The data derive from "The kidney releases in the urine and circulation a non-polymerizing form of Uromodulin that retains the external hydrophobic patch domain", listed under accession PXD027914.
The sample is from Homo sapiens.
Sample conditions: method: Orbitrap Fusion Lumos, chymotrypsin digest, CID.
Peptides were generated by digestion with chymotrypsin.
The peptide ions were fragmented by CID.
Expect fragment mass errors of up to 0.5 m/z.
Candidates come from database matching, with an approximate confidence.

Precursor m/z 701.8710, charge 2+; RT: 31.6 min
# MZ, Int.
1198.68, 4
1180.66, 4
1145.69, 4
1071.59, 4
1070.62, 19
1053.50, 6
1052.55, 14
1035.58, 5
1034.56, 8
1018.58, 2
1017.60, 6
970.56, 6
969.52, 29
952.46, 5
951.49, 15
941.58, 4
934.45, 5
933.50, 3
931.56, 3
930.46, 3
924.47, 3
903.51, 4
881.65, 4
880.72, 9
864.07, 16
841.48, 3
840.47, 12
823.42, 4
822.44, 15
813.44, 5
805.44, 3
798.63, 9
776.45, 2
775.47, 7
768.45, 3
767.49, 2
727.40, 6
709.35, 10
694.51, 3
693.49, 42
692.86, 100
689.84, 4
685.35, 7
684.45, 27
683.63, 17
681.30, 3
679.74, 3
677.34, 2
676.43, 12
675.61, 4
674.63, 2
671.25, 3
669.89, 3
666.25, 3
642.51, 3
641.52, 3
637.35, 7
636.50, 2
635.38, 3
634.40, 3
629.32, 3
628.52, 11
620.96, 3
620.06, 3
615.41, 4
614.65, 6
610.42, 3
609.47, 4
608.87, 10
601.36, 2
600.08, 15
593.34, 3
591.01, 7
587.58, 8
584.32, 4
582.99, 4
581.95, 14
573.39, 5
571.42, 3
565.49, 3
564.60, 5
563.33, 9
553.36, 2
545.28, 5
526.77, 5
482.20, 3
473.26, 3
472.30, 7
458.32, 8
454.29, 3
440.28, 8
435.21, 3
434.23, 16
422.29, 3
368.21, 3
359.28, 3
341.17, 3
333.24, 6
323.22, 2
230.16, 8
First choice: EQQNKVLETKW
Confidence: very strong, 99%
Theoretical neutral mass: 1401.7252 Da | Mass error: +1.6 ppm | Matched intensity: 50% | Backbone bonds with an ion: 9 of 10 | Order not shown by the fragments: E1-Q2
Ion assignments: a2 at 230.16 | y2 at 333.24 | b3-H2O at 368.21 | y3 at 434.23 | y3 13C at 435.21 | a4 at 472.30 | b4-H2O at 482.20 | y4-H2O at 545.28 | y4 at 563.33 | b10++ at 600.08 | y10-H2O++ or b5 at 628.52 | y5 at 676.43 | y5 13C at 677.34 | prec-H2O++ at 692.86 | b6-H2O at 709.35 | b6 at 727.40 | y6 at 775.47 | y6 13C at 776.45 | b7-H2O at 822.44 | b7 at 840.47 | b7 13C at 841.48 | y7 at 903.51 | a8 at 941.58 | b8-H2O at 951.49 | b8 at 969.52 | b8 13C at 970.56 | y8 at 1017.60 | y8 13C at 1018.58 | b9-H2O at 1052.55 | b9 at 1070.62 | b9 13C at 1071.59 | y9 at 1145.69 | b10-H2O at 1180.66 | b10 at 1198.68